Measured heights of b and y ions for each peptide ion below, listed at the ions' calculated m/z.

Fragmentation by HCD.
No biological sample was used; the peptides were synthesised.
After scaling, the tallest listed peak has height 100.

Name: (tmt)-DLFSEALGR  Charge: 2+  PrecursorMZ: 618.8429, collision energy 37
[175.119] 23 "y(1)"
[232.140] 5 "y(2)"
[345.197] 29 "b(1)"
[416.262] 25 "y(4)"
[458.281] 17 "b(2)"
[545.304] 4 "y(5)"
[605.350] 23 "b(3)"
[632.336] 12 "y(6)"
[692.382] 20 "b(4)"
[779.405] 18 "y(7)"
[821.424] 57 "b(5)"
[892.489] 100 "y(8)"
[1005.545] 11 "b(7)"
[1062.567] 11 "b(8)"

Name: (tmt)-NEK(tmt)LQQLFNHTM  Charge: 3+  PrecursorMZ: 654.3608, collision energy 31
[150.058] 5 "y(1)"
[251.106] 18 "y(2)"
[344.213] 2 "b(1)"
[388.165] 12 "y(3)"
[415.760] 4 "b(3)++"
[472.302] 7 "b(4)++"
[473.256] 3 "b(2)"
[502.208] 4 "y(4)"
[536.332] 14 "b(5)++"
[600.361] 33 "b(6)++"
[656.903] 52 "b(7)++"
[730.437] 39 "b(8)++"
[787.459] 100 "b(9)++"
[855.988] 9 "b(10)++"

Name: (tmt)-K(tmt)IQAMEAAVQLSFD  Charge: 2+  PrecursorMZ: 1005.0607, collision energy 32
[281.113] 5 "y(2)"
[368.145] 2 "y(3)"
[481.229] 1 "y(4)"
[587.428] 4 "b(1)"
[609.288] 2 "y(5)"
[615.868] 41 "b(7)++"
[651.386] 100 "b(8)++"
[700.512] 2 "b(2)"
[700.920] 53 "b(9)++"
[764.950] 52 "b(10)++"
[821.492] 8 "b(11)++"
[828.571] 3 "b(3)"
[865.008] 4 "b(12)++"
[899.608] 2 "b(4)"
[1030.648] 3 "b(5)"
[1159.691] 5 "b(6)"
[1230.728] 6 "b(7)"
[1301.765] 11 "b(8)"
[1400.834] 8 "b(9)"
[1528.892] 2 "b(10)"